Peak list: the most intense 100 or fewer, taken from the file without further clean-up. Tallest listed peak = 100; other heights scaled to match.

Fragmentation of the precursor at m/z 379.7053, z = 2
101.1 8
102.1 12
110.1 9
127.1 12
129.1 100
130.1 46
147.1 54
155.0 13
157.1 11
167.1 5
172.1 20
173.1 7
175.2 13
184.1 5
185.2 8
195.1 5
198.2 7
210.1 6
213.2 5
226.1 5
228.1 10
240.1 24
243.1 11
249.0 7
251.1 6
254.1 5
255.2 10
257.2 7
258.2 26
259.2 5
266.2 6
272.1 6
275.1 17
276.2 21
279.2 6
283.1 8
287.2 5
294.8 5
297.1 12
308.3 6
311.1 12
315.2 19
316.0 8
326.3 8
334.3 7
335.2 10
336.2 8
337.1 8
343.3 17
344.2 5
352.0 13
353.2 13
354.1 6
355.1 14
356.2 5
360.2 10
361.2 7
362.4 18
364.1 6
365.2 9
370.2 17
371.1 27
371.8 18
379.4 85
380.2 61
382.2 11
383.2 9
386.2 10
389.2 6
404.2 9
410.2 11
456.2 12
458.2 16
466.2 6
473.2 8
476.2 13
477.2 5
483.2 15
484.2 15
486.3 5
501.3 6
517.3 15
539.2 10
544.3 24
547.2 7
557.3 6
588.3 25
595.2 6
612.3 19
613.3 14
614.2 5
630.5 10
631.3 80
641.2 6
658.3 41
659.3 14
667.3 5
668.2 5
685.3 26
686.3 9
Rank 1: IGPSQEK
Match probability: 45%
Other possibilities: GLSPQEK 15%
More than one sequence is compatible with the scan.
Assigned peaks under the best match: 129.1 y1-H2O | 147.1 y1 | 240.1 a3 | 258.2 y2-H2O | 276.2 y2 | 355.1 b4 | 386.2 y3-H2O | 404.2 y3 | 466.2 b5-NH3 | 473.2 y4-H2O | 483.2 b5 | 588.3 y5 | 595.2 b6-NH3 | 612.3 b6

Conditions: The sample is from Mus musculus. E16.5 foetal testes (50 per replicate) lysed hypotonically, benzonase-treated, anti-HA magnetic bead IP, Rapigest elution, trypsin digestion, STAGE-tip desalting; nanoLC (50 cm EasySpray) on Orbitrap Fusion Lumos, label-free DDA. The sample: material: foetal testis; time: embryonic day 16.5; genotype: Spocd1 HA-tagged (Spocd1HA/+); treatment: benzonase; extract: anti-HA immunoprecipitation. The sample was digested using trypsin. Spectra were recorded on Orbitrap Fusion Lumos using HCD fragmentation. Low-resolution MS/MS; allow 0.5 m/z on fragment masses.